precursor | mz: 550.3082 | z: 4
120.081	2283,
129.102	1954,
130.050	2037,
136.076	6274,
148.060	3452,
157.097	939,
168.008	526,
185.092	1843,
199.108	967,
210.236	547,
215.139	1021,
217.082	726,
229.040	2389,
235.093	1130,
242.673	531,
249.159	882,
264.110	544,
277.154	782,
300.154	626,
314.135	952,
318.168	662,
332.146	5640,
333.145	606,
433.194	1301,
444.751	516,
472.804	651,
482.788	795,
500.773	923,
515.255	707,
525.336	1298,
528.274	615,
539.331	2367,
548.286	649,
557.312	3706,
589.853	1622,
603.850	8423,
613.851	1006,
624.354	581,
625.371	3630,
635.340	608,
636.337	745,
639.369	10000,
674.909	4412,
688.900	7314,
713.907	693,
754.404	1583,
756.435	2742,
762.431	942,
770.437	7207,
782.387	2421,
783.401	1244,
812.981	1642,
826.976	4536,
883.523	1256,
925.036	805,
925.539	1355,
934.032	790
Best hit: KRREPLPSLEAVYLITPSE (confidence 0.99)
Precursor mass error: -3.2 ppm
Matched intensity: 64%
Bond coverage: 11 of 18
Source protein: Syntaxin-binding protein 1 (STXBP1, P61764)
Position in protein: 63-81
Ions assigned: 130.050 is y1-H2O | 136.076 is immonium Y | 148.060 is y1 | 157.097 is int(PS-CO) | 185.092 is int(PS) | 199.108 is int(TP) | 215.139 is int(IT) | 217.082 is y2-H2O | 235.093 is y2 | 249.159 is int(YL-CO) | 277.154 is int(YL) | 300.154 is int(EAV) | 314.135 is y3-H2O | 332.146 is y3 | 433.194 is y4 | 482.788 is b8^2 | 528.274 is y5-H2O | 539.331 is b9^2 | 603.850 is b10^2 | 639.369 is b11^2 | 688.900 is b12^2 | 770.437 is b13^2 | 826.976 is b14^2 | 883.523 is b15^2 | 925.036 is b16-H2O^2 | 925.539 is b16-NH3^2 | 934.032 is b16^2

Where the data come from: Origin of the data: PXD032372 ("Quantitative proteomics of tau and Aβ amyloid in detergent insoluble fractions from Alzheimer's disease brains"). The sample originates from Homo sapiens. Recorded for this sample: material: frontal cortex; clinical group: Alzheimer's disease. Enzymatic digestion was performed using Lys-N. Note that the data were acquired on Orbitrap Eclipse with HCD fragmentation.